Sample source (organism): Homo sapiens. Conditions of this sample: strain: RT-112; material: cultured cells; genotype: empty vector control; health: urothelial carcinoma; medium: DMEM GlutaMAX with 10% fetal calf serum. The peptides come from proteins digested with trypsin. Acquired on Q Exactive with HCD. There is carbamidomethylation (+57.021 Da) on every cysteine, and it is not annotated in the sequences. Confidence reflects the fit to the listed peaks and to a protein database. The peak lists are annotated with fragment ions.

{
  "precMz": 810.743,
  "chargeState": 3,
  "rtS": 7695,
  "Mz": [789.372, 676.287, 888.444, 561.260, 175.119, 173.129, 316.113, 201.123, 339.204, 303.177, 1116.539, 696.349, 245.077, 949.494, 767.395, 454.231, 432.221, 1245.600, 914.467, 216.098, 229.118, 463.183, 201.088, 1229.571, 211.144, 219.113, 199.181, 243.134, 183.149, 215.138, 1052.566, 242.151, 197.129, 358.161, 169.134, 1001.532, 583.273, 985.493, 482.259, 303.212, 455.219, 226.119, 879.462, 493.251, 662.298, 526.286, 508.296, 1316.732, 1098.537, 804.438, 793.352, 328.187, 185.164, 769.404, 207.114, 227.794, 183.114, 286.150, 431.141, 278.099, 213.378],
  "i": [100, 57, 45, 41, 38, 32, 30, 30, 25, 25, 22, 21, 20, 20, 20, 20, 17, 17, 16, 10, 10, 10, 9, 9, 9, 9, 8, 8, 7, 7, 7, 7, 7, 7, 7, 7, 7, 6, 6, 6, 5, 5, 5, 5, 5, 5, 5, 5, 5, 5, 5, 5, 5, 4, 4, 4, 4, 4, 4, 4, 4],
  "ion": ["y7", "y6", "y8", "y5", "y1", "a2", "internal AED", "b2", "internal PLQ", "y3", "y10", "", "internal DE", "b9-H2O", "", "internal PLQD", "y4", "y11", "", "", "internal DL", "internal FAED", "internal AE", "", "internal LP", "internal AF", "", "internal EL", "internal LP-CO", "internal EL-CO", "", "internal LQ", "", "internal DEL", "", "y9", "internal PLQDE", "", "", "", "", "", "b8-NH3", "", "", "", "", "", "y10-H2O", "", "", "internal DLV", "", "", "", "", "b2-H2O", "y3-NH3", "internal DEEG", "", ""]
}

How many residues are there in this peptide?
It has 22 residues.

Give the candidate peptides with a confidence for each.
1. SLPLQDELAFAEDLVLDEEGAR: high

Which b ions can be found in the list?
b2.

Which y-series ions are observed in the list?
y1, y3, y4, y5, y6, y7, y8, y9, y10 and y11.